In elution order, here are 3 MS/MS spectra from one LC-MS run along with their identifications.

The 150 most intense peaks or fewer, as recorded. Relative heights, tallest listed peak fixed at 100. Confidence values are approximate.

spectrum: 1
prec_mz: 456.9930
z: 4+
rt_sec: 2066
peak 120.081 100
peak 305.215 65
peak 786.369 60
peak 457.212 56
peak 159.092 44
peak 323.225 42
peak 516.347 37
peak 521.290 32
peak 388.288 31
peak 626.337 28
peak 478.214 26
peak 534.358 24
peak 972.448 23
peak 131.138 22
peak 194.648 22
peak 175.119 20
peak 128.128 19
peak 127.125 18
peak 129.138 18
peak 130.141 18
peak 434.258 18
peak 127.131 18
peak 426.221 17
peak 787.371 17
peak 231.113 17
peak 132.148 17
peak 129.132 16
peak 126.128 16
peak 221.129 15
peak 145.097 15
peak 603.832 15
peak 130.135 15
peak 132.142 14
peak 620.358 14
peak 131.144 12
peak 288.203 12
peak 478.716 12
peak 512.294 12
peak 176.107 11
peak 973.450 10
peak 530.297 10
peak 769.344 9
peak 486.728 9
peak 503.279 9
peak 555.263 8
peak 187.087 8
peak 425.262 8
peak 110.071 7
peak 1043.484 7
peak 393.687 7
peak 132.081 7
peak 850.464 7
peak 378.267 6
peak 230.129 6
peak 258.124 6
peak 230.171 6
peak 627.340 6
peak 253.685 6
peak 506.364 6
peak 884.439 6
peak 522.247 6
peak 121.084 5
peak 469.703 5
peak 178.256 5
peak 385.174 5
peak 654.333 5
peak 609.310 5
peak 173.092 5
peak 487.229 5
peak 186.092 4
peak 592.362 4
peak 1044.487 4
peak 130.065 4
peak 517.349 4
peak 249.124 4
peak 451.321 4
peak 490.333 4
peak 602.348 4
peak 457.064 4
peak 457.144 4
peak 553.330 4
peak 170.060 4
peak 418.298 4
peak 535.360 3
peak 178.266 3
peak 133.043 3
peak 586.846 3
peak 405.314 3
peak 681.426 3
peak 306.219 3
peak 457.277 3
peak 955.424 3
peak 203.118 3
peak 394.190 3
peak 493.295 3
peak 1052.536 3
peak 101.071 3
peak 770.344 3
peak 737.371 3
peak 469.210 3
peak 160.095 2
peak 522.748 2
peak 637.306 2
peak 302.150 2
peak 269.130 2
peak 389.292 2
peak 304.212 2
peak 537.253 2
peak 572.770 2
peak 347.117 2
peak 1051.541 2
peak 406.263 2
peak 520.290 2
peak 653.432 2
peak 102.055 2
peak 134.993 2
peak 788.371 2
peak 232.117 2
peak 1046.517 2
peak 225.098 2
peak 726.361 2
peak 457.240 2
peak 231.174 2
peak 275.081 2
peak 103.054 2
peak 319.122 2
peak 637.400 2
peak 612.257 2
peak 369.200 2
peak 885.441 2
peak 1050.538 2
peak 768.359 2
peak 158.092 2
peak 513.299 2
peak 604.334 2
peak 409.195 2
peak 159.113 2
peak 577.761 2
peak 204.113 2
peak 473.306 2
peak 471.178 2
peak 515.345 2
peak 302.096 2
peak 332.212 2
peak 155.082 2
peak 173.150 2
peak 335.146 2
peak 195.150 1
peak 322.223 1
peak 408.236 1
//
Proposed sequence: K(+304.21)TFTAWC(+57.02)NSHLR
How sure: highly likely
Close rivals: (+304.21)-KTFTAWC(+57.02)NSHLR [less likely]
These differ only in where the modification sits.
Elemental formula: C75[13C]7H126N22[15N]2O21S | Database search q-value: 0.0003 | Observed mass: 1823.943 Da | Stretches of unproven order: K1-T2
Peak assignments, taking the likeliest candidate: 175.119 y1, 288.203 y2, 425.262 y3, 512.294 y4, 626.337 y5, 786.369 y6, 393.687 y6^2, 972.448 y7, 486.728 y7^2, 1043.484 y8, 522.247 y8^2, 572.770 y9^2, 534.358 b2, 681.426 b3, 158.092 y1-NH3, 408.236 y3-NH3, 609.310 y5-NH3, 768.359 y6-H2O, 769.344 y6-NH3, 385.174 y6-NH3^2, 955.424 y7-NH3, 478.214 y7-NH3^2, 516.347 b2-H2O, 332.212 b3-H2O^2, 405.314 a1, 506.364 a2, 653.432 a3, 145.097 internal TA-CO, 155.082 internal TA-H2O, 173.092 internal TA, 221.129 internal TF-CO, 225.098 internal SH, 230.129 internal AW-CO, 231.113 internal TF-H2O, 249.124 internal TF, 258.124 internal AW, 275.081 internal C(+57.02)N, 319.122 internal WC(+57.02)-CO, 347.117 internal WC(+57.02), 110.071 imm. H, 120.081 imm. F, 133.043 imm. C(cam), 159.092 imm. W, 305.215 cleaved tag, 126.128 reporter, 127.125 reporter, 127.131 reporter, 128.128 reporter, 129.132 reporter, 129.138 reporter, 130.135 reporter, 130.141 reporter, 131.138 reporter, 131.144 reporter, 132.142 reporter, 132.148 reporter, 121.084 imm. F+i, 160.095 imm. W+i, 232.117 internal TF-H2O+i, 306.219 cleaved tag+i, 394.190 y6^2+i, 478.716 y7-NH3^2+i, 487.229 y7^2+i, 513.299 y4+i, 517.349 b2-H2O+i, 522.748 y8^2+i, 535.360 b2+i, 627.340 y5+i, 770.344 y6-NH3+i, 787.371 y6+i, 788.371 y6+2i, 973.450 y7+i, 1044.487 y8+i

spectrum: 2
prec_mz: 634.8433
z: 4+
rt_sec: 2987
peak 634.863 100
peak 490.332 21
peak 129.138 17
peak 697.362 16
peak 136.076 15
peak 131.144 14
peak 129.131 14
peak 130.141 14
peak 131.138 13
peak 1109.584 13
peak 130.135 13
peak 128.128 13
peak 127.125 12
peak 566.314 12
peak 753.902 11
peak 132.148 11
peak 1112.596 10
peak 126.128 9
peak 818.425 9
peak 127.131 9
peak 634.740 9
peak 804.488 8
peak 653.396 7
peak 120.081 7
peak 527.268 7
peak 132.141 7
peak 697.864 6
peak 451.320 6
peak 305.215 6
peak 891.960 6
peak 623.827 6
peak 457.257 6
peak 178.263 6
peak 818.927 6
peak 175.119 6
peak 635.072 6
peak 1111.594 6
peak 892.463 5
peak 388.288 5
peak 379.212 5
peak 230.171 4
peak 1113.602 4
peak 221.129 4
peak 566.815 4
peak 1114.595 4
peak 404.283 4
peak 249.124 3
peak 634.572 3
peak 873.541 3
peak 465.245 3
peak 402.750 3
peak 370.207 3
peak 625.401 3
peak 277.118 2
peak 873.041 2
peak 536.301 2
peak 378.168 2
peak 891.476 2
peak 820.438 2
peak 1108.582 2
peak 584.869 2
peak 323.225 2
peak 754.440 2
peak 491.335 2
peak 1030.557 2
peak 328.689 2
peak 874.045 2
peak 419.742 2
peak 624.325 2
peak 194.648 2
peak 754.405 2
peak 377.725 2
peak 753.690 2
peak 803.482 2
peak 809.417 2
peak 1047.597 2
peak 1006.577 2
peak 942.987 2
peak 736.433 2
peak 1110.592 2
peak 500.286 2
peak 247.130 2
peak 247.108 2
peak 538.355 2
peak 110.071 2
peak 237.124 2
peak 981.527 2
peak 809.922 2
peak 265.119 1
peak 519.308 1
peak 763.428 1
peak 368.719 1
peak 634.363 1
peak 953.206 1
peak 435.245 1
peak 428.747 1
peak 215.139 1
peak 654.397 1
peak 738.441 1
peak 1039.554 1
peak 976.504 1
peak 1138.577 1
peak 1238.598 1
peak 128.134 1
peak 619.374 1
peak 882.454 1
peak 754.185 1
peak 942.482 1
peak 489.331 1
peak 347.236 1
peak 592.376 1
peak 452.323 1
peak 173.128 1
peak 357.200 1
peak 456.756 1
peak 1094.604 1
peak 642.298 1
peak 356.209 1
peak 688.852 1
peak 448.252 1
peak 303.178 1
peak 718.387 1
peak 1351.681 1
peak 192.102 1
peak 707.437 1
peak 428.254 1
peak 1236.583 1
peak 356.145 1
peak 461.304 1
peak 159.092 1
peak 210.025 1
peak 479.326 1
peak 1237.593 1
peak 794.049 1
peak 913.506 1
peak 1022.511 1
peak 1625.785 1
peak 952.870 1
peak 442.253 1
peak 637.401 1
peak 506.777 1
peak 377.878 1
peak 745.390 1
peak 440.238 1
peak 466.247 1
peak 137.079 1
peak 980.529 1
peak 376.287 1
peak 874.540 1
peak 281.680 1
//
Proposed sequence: GK(+304.21)YTFEIFDGK(+304.21)DSHQR
How sure: almost certain
Elemental formula: C102[13C]14H176N26[15N]4O33 | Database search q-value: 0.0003 | Protein match: Myomesin 2 (Myom2, Q14BI5) | Protein positions: 1299-1314 | Observed mass: 2535.344 Da | Stretches of unproven order: G1-K2, G10-K11
Peak assignments: 175.119 y1, 303.178 y2, 440.238 y3, 527.268 y4, 642.298 y5, 566.314 y7^2, 377.878 y7^3, 623.827 y8^2, 697.362 y9^2, 465.245 y9^3, 753.902 y10^2, 818.425 y11^2, 891.960 y12^2, 942.482 y13^2, 490.332 b2, 653.396 b3, 754.440 b4, 377.725 b4^2, 1030.557 b6, 745.390 b14^3, 688.852 y9-NH3^2, 809.417 y11-H2O^2, 736.433 b4-H2O, 368.719 b4-H2O^2, 442.253 b5-H2O^2, 506.777 b6-H2O^2, 1108.582 b14-H2O^2, 625.401 a3, 221.129 internal TF-CO, 237.124 internal YT-CO, 247.108 internal YT-H2O, 249.124 internal TF, 265.119 internal YT, 277.118 internal FE, 378.168 internal TFE, 110.071 imm. H, 120.081 imm. F, 136.076 imm. Y, 305.215 cleaved tag, 126.128 reporter, 127.125 reporter, 127.131 reporter, 128.128 reporter, 128.134 reporter, 129.131 reporter, 129.138 reporter, 130.135 reporter, 130.141 reporter, 131.138 reporter, 131.144 reporter, 132.141 reporter, 132.148 reporter, 137.079 imm. Y+i, 491.335 b2+i, 566.815 y7^2+i, 624.325 y8^2+i, 654.397 b3+i, 697.864 y9^2+i, 754.405 y10^2+i, 809.922 y11-H2O^2+i, 818.927 y11^2+i, 892.463 y12^2+i, 942.987 y13^2+i

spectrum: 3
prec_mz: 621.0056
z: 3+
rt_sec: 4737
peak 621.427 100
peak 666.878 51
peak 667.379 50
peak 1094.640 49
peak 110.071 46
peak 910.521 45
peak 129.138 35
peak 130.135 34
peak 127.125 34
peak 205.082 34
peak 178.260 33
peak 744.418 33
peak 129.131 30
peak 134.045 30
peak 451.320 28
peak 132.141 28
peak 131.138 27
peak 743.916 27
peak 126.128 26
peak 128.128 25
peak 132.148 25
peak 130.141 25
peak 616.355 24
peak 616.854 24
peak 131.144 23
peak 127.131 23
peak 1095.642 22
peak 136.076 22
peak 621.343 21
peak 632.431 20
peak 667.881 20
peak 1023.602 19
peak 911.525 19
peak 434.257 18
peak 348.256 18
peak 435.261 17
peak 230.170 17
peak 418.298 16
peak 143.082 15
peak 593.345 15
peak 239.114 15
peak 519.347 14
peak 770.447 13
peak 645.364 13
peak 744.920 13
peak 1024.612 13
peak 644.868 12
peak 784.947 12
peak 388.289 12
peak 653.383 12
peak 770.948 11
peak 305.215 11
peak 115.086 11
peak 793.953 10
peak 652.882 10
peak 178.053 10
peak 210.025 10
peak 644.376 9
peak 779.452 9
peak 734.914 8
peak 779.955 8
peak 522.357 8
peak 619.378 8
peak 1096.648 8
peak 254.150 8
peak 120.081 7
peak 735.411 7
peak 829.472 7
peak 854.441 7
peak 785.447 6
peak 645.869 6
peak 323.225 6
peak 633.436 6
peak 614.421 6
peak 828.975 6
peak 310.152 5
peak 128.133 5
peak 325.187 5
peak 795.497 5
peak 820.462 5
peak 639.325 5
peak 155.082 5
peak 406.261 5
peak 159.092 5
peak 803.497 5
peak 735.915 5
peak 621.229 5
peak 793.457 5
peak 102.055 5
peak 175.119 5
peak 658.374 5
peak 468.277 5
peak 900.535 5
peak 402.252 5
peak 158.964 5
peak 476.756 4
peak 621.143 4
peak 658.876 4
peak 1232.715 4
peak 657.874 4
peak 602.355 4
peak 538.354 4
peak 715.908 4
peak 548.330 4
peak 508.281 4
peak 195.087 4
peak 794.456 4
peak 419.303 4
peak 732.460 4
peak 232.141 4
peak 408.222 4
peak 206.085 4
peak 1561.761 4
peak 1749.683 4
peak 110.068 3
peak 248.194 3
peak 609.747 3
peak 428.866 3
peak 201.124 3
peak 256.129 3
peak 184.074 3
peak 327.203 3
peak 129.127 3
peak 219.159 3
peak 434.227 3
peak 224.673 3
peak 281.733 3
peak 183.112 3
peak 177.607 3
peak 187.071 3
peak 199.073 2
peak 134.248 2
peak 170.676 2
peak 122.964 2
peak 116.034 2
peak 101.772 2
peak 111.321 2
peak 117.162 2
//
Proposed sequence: (+304.21)-LTLYDIAHTPGVAAD
How sure: almost certain
Elemental formula: C78[13C]7H134N18[15N]2O26 | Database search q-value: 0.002 | Protein match: Malate dehydrogenase, mitochondrial (Mdh2, P08249) | Protein positions: 53-67 | Observed mass: 1859.995 Da | Stretches of unproven order: P10-G11, A14-D15
Peak assignments: 205.082 y2, 418.298 b1, 519.347 b2, 632.431 b3, 795.497 b4, 910.521 b5, 1023.602 b6, 1094.640 b7, 616.355 b8^2, 666.878 b9^2, 743.916 b11^2, 793.457 b12^2, 828.975 b13^2, 116.034 y1-H2O, 187.071 y2-H2O, 614.421 b3-H2O, 657.874 b9-H2O^2, 734.914 b11-H2O^2, 115.086 internal AA-CO, 143.082 internal AA, 155.082 internal PG, 239.114 internal HT, 254.150 internal PGV, 256.129 internal TPG, 310.152 internal AHT, 325.187 internal PGVA, 110.071 imm. H, 136.076 imm. Y, 305.215 cleaved tag, 126.128 reporter, 127.125 reporter, 127.131 reporter, 128.128 reporter, 128.133 reporter, 129.127 reporter, 129.131 reporter, 129.138 reporter, 130.135 reporter, 130.141 reporter, 131.138 reporter, 131.144 reporter, 132.141 reporter, 132.148 reporter, 206.085 y2+i, 419.303 b1+i, 616.854 b8^2+i, 633.436 b3+i, 658.374 b9-H2O^2+i, 658.876 b9-H2O^2+2i, 667.379 b9^2+i, 667.881 b9^2+2i, 735.411 b11-H2O^2+i, 735.915 b11-H2O^2+2i, 744.418 b11^2+i, 744.920 b11^2+2i, 829.472 b13^2+i, 911.525 b5+i, 1024.612 b6+i, 1095.642 b7+i, 1096.648 b7+2i

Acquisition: The sample under study is from Mus musculus. Conditions of this sample: material: heart. The protease here was trypsin. Acquired on Orbitrap Fusion Lumos with HCD.